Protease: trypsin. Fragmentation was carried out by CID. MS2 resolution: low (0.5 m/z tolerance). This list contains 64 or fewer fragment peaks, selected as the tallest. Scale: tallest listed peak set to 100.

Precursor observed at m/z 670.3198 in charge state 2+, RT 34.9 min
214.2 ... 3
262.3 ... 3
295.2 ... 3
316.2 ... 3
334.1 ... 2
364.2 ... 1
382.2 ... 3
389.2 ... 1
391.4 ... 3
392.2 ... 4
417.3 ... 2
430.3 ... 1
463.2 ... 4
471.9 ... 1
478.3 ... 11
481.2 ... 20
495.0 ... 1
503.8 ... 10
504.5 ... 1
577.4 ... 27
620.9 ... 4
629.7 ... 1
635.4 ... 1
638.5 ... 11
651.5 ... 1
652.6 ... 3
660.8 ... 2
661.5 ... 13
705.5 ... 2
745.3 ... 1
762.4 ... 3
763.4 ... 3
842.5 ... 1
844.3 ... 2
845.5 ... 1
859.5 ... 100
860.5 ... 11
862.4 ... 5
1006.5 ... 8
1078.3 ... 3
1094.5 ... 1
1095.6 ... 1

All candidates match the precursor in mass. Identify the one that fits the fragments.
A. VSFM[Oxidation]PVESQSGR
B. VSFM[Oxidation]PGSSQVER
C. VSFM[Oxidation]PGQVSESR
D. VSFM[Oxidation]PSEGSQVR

Answer: C
The counts of b and y ions that match are 10 for A, 12 for B, 18 for C and 10 for D.

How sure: very strong, 99%
Peak assignments:
262.3,y_2
316.2,b_3-H2O
334.1,b_3
391.4,y_3
463.2,b_4-H2O
478.3,y_4
481.2,b_4
503.8,y_9 2+
577.4,y_5
620.9,y_11 2+
635.4,b_6
661.5,precursor-H2O 2+
705.5,y_6
762.4,y_7
763.4,b_7
859.5,y_8
860.5,y_8 iso1
862.4,b_8
1006.5,y_9
1078.3,b_10